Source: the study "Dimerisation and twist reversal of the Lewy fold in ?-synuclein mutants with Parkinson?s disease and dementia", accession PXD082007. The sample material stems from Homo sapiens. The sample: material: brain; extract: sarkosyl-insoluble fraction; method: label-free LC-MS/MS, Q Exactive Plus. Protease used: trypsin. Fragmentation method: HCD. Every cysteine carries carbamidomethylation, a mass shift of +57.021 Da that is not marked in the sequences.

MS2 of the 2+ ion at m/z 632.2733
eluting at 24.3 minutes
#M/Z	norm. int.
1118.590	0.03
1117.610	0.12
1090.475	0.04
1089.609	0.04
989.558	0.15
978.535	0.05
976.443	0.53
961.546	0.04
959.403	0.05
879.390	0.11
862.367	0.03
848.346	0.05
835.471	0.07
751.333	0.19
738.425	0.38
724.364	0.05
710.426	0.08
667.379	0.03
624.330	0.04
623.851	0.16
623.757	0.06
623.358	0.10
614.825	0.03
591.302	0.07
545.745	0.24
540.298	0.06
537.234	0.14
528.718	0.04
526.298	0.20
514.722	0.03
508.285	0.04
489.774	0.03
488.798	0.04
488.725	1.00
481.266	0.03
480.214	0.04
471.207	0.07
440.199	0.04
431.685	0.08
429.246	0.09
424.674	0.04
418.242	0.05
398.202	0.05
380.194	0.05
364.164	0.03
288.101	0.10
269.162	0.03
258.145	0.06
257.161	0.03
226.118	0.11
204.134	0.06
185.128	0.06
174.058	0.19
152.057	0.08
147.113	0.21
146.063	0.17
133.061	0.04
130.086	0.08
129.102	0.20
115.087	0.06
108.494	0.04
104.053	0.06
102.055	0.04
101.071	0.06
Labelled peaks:
y1 +K 147.113
y2 +G 204.134
y3 +C 364.164
y5 +AR 591.302
y6 +C 751.333
y7 +Q 879.390
y7²⁺ 440.199
y8 +P 976.443
y8²⁺ 488.725
y9²⁺ +N 545.745
b1 +[Acetyl]-M 174.058
b2 +N 288.101
y1-H2O 129.102
y1-NH3 130.086
y7-NH3 862.367
y7-NH3²⁺ 431.685
y8-NH3²⁺ 480.214
y9-NH3²⁺ 537.234
a1 146.063
precursor-NH3²⁺ 623.757
PQ internal 226.118
imm Q 101.071
imm M 104.053
Peptide candidates:
1. [Acetyl]-MNPQCARCGK	99%
Modified residues: acetylation on the N-terminus
Molecular formula: C48H82N18O16S3
Precursor error: +0.2 ppm
Explained intensity: 58%
Bond coverage: 8 of 9
Protein match: Isoform 2 of Nebulette (NEBL, O76041-2)
Taxon: Homo sapiens
Neutral mass: 1262.532 Da
Order not shown by the fragments: A6-R7